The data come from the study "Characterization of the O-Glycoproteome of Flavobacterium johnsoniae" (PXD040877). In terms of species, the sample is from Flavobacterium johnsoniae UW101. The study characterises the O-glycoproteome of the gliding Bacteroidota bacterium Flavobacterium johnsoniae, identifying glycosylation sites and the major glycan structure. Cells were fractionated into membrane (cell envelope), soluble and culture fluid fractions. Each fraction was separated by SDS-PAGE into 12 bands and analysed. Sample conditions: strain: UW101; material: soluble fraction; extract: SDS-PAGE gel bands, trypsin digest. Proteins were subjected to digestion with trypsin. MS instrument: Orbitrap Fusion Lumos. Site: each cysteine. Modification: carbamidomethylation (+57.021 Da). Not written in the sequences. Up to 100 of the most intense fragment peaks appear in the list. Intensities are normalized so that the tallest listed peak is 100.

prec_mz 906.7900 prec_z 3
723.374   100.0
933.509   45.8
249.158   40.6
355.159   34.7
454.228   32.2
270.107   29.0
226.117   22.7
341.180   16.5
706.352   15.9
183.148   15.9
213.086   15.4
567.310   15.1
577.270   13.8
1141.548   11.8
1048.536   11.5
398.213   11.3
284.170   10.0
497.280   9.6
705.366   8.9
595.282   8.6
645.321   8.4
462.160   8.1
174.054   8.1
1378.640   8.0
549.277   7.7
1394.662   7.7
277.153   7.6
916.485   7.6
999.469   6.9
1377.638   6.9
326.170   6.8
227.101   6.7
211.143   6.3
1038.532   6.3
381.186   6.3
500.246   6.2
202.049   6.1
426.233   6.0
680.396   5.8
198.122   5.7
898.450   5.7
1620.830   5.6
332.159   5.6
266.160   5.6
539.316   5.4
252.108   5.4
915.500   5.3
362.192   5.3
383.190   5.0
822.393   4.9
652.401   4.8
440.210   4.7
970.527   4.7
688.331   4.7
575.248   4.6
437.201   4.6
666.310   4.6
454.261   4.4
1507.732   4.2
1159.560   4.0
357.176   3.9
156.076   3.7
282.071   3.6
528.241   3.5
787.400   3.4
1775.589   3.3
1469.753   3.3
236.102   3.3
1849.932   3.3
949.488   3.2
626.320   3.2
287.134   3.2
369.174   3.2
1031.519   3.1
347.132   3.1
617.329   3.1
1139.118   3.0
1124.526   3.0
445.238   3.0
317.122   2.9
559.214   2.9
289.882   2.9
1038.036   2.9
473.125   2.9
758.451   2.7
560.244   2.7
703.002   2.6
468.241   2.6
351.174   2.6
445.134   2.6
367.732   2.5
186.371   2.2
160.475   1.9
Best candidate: YLGPDVPQEVLLW[+31.9898]QDPIPEVNHK
Assignment confidence: very likely
Chemical formula: C125H188N30O38 | Calculated mass: 2717.3701 Da | Precursor error: -8.1 ppm | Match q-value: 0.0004 | Species: Flavobacterium johnsoniae | Measured neutral mass: 2717.348 Da | Order taken from the database: Y1-L2, G3-V6, P7-E9, W13-Q14, P16-I17, H22-K23
What each peak is: 183.148 (int PI-CO) | 198.122 (int PQ-CO) | 211.143 (int PI) | 213.086 (int PD) | 226.117 (int PQ) | 227.101 (int PE) | 249.158 (a2) | 252.108 (int NH) | 266.160 (y2-H2O) | 270.107 (int GPD) | 277.153 (b2) | 284.170 (y2) | 326.170 (int DPI) | 332.159 (int LW[+31.9898]) | 347.132 (int W[+31.9898]Q) | 351.174 (int VNH) | 355.159 (int PQE) | 357.176 (int QEV) | 362.192 (y6++) | 369.174 (int GPDV) | 381.186 (y3-NH3) | 383.190 (int LGPD) | 398.213 (y3) | 440.210 (int DVPQ) | 454.228 (int VPQE) | 462.160 (int W[+31.9898]QD) | 497.280 (y4) | 528.241 (b5-H2O) | 559.214 (int W[+31.9898]QDP) | 567.310 (int PQEVL) | 577.270 (int PEVNH) | 617.329 (a6) | 626.320 (y5) | 645.321 (b6) | 666.310 (int PDVPQE) | 680.396 (int PQEVLL) | 705.366 (y6-H2O) | 706.352 (y6-NH3) | 723.374 (y6) | 915.500 (y8-H2O) | 916.485 (y8-NH3) | 933.509 (y8) | 999.469 (b9) | 1031.519 (y9-NH3) | 1048.536 (y9) | 1159.560 (y10-NH3) | 1377.638 (y11-NH3) | 1378.640 (y11-NH3 isotope) | 1394.662 (y11) | 1507.732 (y12) | 1620.830 (y13)